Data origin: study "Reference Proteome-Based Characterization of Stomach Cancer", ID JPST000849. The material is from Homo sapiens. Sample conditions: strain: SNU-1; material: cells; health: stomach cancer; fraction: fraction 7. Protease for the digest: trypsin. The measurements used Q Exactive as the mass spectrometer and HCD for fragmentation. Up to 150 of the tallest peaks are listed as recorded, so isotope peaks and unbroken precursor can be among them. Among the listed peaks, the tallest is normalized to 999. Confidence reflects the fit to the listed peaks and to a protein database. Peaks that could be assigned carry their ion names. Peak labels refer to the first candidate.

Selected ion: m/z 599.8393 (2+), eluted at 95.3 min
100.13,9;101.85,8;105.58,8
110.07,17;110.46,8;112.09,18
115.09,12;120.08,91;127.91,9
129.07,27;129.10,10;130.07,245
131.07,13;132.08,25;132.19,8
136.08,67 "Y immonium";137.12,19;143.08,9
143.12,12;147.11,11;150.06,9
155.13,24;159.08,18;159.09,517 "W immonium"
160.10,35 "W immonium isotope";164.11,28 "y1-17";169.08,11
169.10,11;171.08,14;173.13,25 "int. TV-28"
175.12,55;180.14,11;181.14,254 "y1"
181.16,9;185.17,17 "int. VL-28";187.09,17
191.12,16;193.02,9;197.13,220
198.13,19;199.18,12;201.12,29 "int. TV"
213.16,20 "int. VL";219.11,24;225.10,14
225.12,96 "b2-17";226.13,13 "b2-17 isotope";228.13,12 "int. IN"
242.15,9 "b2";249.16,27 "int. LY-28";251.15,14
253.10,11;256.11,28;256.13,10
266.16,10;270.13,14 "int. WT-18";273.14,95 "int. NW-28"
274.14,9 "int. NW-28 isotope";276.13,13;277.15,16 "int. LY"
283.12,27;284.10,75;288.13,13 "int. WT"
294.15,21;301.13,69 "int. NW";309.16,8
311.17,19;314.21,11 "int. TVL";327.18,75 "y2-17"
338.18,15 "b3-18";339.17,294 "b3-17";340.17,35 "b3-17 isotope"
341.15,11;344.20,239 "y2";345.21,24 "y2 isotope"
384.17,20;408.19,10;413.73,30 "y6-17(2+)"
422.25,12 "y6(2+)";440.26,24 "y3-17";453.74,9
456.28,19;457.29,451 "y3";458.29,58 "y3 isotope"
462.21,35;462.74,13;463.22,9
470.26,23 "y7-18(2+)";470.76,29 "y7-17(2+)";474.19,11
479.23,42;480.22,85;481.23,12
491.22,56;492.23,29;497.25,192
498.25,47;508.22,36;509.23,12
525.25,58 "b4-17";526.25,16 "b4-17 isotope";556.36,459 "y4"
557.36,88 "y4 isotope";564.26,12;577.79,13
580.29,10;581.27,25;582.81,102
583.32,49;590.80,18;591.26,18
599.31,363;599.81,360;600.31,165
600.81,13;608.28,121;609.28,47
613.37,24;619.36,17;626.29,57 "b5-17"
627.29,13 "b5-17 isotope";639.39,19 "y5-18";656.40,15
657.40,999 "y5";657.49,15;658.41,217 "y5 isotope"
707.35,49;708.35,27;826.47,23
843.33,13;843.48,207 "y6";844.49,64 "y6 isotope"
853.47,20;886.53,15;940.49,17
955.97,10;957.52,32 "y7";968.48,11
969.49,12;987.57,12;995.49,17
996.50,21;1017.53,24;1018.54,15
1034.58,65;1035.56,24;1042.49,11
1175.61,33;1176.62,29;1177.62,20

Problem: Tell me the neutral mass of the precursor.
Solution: First m/z − 1.00728, then × 2: 1197.664 Da.

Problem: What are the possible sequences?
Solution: QINWTVLYR[+6.0201]
Confidence in the match: confident

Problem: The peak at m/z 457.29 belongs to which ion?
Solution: m/z 457.29 is due to y3, that is, the last 3 residues (LYR), charge 1+.

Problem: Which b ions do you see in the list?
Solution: b2.

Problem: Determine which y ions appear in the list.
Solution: y1, y2, y3, y4, y5, y6 and y7.